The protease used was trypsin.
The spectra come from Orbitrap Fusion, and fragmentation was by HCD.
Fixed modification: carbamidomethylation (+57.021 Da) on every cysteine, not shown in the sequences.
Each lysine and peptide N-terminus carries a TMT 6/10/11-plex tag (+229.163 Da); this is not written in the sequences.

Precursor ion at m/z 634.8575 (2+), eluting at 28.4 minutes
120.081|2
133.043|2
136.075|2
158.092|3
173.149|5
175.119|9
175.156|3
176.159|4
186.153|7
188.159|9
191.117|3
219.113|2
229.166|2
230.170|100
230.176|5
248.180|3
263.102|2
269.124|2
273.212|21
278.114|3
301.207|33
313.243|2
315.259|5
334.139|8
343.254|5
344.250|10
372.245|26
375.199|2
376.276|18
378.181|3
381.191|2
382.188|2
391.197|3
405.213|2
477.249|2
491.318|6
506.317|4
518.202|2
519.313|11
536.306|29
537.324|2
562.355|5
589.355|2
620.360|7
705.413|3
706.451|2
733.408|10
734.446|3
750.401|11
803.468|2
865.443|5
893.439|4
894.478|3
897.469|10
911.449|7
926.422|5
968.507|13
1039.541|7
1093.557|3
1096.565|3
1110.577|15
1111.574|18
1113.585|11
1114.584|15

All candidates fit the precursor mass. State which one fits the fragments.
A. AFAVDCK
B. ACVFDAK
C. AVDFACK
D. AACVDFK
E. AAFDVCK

Candidate E: AAFDVCK.

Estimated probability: 0.95
Assignments: 120.081 [immonium F], 133.043 [immonium C(cam)], 230.170 [tag ion], 273.212 [a1], 301.207 [b1], 334.139 [internal-AFD], 344.250 [a2], 372.245 [b2], 376.276 [y1], 491.318 [a3], 519.313 [b3], 536.306 [y2], 705.413 [a5], 733.408 [b5], 750.401 [y4], 865.443 [a6], 893.439 [b6], 897.469 [y5], 968.507 [y6]